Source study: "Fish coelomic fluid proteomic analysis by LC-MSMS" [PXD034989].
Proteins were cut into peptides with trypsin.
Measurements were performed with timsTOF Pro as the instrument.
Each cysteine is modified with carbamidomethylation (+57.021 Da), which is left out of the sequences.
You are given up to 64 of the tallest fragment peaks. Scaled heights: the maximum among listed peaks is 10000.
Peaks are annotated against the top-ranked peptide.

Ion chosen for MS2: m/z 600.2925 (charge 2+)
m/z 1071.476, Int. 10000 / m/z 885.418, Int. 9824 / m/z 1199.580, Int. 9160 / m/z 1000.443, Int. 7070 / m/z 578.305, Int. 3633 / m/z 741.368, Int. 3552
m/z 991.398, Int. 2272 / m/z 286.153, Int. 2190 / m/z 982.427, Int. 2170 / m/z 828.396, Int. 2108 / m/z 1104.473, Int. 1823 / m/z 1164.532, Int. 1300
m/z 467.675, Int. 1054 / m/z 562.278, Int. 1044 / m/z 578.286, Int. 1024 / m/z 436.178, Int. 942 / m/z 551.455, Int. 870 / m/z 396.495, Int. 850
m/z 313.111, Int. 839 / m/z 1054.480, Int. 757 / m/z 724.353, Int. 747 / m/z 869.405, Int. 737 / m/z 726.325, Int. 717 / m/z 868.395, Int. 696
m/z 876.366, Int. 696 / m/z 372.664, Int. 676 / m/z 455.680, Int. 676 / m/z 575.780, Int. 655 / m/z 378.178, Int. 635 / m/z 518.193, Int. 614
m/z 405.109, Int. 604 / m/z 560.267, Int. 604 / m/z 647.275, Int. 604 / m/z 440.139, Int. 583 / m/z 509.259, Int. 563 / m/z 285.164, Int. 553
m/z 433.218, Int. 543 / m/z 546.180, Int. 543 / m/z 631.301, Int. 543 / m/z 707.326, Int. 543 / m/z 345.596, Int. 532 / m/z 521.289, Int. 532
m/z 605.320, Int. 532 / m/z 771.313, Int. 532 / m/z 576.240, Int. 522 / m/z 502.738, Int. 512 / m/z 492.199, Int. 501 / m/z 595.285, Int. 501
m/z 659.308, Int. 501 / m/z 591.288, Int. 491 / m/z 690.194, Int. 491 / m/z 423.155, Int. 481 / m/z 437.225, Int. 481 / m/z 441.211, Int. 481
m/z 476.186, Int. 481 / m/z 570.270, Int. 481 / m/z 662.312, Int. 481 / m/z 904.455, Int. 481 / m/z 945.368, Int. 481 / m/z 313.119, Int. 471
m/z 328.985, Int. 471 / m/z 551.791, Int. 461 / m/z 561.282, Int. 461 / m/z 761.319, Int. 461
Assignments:
521.29	y4
578.31	y5
741.37	y6
828.40	y7
885.42	y8
1000.44	y9
1071.48	y10
285.16	y2-H2O
286.15	y2-NH3
433.22	y3-NH3
561.28	y5-NH3
724.35	y6-NH3
868.40	y8-NH3
982.43	y9-H2O
441.21	b5-H2O
591.29	precursor-H2O++
1199.58	precursor
869.41	y8-NH3 13C
Call: KADGSYGAFQR [99%]
Mods: none; Calculated mass: 1198.5731 Da; Mass error: -2.2 ppm; Backbone bonds with an ion: 7 of 10; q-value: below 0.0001; From protein: Complement C4 (c4, A0A6P6LD37); Position in protein: 1049-1059; Observed mass: 1198.570 Da